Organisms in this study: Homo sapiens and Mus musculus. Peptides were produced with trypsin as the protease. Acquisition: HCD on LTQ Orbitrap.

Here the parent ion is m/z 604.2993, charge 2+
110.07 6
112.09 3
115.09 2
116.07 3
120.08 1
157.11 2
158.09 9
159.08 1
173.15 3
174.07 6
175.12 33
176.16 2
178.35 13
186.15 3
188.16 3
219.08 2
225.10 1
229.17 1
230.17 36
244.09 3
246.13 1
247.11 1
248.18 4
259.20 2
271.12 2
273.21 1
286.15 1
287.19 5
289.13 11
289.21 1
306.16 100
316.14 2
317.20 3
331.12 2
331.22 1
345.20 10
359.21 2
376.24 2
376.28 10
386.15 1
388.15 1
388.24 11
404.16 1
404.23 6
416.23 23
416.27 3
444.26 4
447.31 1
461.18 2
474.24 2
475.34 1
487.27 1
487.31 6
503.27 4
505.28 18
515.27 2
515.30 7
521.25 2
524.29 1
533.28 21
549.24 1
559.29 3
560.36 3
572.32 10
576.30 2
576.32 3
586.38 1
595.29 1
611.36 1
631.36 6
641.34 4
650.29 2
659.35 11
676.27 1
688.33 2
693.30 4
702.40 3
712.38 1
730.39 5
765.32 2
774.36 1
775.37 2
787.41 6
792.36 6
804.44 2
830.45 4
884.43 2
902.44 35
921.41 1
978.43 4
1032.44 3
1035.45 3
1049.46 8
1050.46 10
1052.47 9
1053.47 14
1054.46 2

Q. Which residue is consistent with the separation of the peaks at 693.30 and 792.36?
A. The observed gap, 99.06, agrees with the residue mass of valine (V), 99.07.

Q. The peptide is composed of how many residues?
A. A total of 10 residues.

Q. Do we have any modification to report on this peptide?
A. Yep: a TMT 6/10/11-plex tag on the N-terminus.

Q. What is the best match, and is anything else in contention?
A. [TMT6plex]-GEVGSAGDMR (0.99)

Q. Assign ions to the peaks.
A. 306.16 = y(2)+ | 230.17 = tag ion | 902.44 = b(8)+ | 175.12 = y(1)+ | 416.23 = b(2)+ | 289.13 = y(2)-NH3+ | 388.24 = a(2)+ | 659.35 = b(5)+ | 572.32 = b(4)+ | 158.09 = y(1)-NH3+ | 515.30 = b(3)+ | 487.31 = a(3)+ | 792.36 = y(8)+ | 787.41 = b(7)+ | 631.36 = a(5)+ | 287.19 = b(1)+ | 730.39 = b(6)+ | 641.34 = b(5)-H2O+ | 693.30 = y(7)+ | 244.09 = int(AGD) | 702.40 = a(6)+ | 112.09 = R-NH3 immonium | 259.20 = a(1)+ | 884.43 = b(8)-H2O+ | 331.12 = int(SAGD) | 461.18 = y(4)-NH3+ | 157.11 = y(1)-H2O+ | 676.27 = y(7)-NH3+ | 404.16 = y(3)-NH3+ | 159.08 = int(SA) | 921.41 = y(9)+ | 549.24 = y(5)+ | 712.38 = b(6)-H2O+ | 595.29 = p-H2O++

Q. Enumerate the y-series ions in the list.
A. y1, y2, y5, y7, y8 and y9.

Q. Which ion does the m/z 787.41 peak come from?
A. The peak at m/z 787.41 is assigned to b(7)+, which represents the first 7 residues (GEVGSAG), charge 1+.

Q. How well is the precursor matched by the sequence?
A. Since the calculated m/z is 604.3006, the error works out to -2.1 ppm.